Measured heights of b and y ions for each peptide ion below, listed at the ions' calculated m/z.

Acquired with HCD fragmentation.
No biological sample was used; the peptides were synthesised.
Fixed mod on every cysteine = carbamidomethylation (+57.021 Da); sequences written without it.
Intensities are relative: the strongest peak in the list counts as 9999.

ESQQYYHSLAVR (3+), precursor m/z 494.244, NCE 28
	175.12, 3774 = y1
	217.08, 1091 = b2
	274.19, 983 = y2
	341.70, 7782 = y6++
	345.22, 2898 = y3
	423.24, 6035 = y7++
	458.31, 1863 = y4
	504.77, 9999 = y8++
	545.34, 7660 = y5
	568.80, 5722 = y9++
	632.83, 1112 = y10++
	676.34, 2280 = y11++
	682.40, 3659 = y6
	845.46, 1887 = y7

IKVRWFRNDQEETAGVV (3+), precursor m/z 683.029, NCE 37
	118.09, 2341 = y1
	217.15, 568 = y2
	608.34, 3103 = b9++
	672.37, 496 = b10++
	736.89, 1352 = b11++
	801.41, 1846 = b12++
	851.94, 1494 = b13++
	887.46, 872 = b14++
	915.97, 9999 = b15++
	965.50, 468 = b16++

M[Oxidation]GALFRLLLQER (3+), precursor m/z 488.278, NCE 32
	175.12, 1854 = y1
	205.06, 1361 = b2
	216.61, 52 = y3++
	273.16, 223 = y4++
	276.10, 802 = b3
	304.16, 526 = y2
	346.68, 185 = b6++
	386.24, 51 = y6++
	389.19, 60 = b4
	432.22, 2256 = y3
	464.29, 1127 = y7++
	537.82, 5825 = y8++
	545.30, 3239 = y4
	594.37, 8647 = y9++
	629.89, 4284 = y10++
	658.39, 9999 = y5
	658.40, 9999 = y11++
	692.35, 71 = b6
	771.47, 1009 = y6
	805.44, 126 = b7
	918.52, 155 = b8
	1031.61, 97 = b9
	1159.67, 73 = b10

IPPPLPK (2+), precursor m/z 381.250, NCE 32
	147.11, 3840 = y1
	211.14, 1388 = b2
	227.65, 85 = y4++
	244.17, 3381 = y2
	276.18, 2442 = y5++
	308.20, 2719 = b3
	324.71, 5229 = y6++
	357.25, 429 = y3
	405.25, 2064 = b4
	454.30, 2026 = y4
	551.36, 9999 = y5
	648.41, 1741 = y6

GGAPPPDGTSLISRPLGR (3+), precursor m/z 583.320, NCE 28
	115.05, 116 = b2
	175.12, 51 = y1
	186.09, 576 = b3
	283.14, 713 = b4
	380.19, 231 = b5
	442.28, 153 = y4
	499.81, 45 = y9++
	550.33, 48 = y10++
	578.84, 1401 = y11++
	636.36, 631 = y12++
	684.88, 5258 = y13++
	733.41, 9999 = y14++
	781.94, 4368 = y15++

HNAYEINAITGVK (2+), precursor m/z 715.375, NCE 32
	147.11, 2544 = y1
	246.18, 965 = y2
	252.11, 9999 = b2
	303.20, 2925 = y3
	323.15, 3374 = b3
	404.25, 5537 = y4
	421.69, 548 = b7++
	457.21, 1732 = b8++
	486.21, 1539 = b4
	517.33, 2114 = y5
	588.37, 1163 = y6
	615.25, 2203 = b5
	702.41, 2595 = y7
	728.34, 1463 = b6
	815.50, 2876 = y8
	842.38, 1844 = b7
	913.42, 4604 = b8
	944.54, 3484 = y9
	1026.50, 1356 = b9
	1107.60, 4404 = y10
	1178.64, 6996 = y11
	1184.57, 1252 = b11
	1292.68, 6235 = y12

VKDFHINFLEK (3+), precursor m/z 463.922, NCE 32
	147.11, 7904 = y1
	228.17, 839 = b2
	276.16, 5165 = y2
	314.17, 1354 = b5++
	343.20, 1158 = b3
	370.71, 162 = b6++
	382.22, 269 = y6++
	389.24, 2981 = y3
	427.73, 1737 = b7++
	450.75, 9979 = y7++
	490.27, 114 = b4
	501.26, 2010 = b8++
	524.28, 3955 = y8++
	536.31, 2832 = y4
	557.81, 422 = b9++
	581.80, 8085 = y9++
	627.32, 4206 = b5
	645.85, 9999 = y10++
	650.35, 8451 = y5
	740.41, 451 = b6
	763.43, 8271 = y6
	854.45, 482 = b7
	900.49, 2912 = y7
	1001.52, 1018 = b8
	1047.56, 1322 = y8
	1114.60, 150 = b9
	1162.59, 1390 = y9

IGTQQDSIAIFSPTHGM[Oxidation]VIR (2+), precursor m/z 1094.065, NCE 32
	171.11, 1089 = b2
	175.12, 3134 = y1
	288.20, 3203 = y2
	387.27, 1020 = y3
	400.22, 1352 = b4
	528.28, 1849 = b5
	591.33, 2949 = y5
	643.30, 2490 = b6
	728.39, 1295 = y6
	730.34, 2580 = b7
	843.42, 1251 = b8
	894.46, 1088 = y16++
	914.46, 2756 = b9
	926.49, 6825 = y8
	1013.52, 6220 = y9
	1160.59, 9999 = y10
	1174.61, 1018 = b11
	1273.67, 3257 = y11
	1344.71, 6801 = y12
	1457.79, 1222 = y13
	1544.83, 2837 = y14

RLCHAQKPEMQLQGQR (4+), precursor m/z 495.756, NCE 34
	175.12, 3198 = y1
	270.19, 578 = b2
	284.14, 2276 = b4++
	303.18, 873 = y2
	319.66, 656 = b5++
	360.20, 6689 = y3
	383.69, 1422 = b6++
	417.87, 935 = b10+++
	430.22, 1838 = b3
	447.74, 746 = b7++
	448.23, 572 = y11+++
	488.26, 9999 = y4
	498.26, 854 = b12+++
	560.79, 1847 = b9++
	567.28, 2108 = b4
	601.34, 6210 = y5
	626.31, 2671 = b10++
	638.32, 1609 = b5
	690.34, 3689 = b11++
	729.40, 1965 = y6
	766.38, 2339 = b6
	1086.54, 887 = y9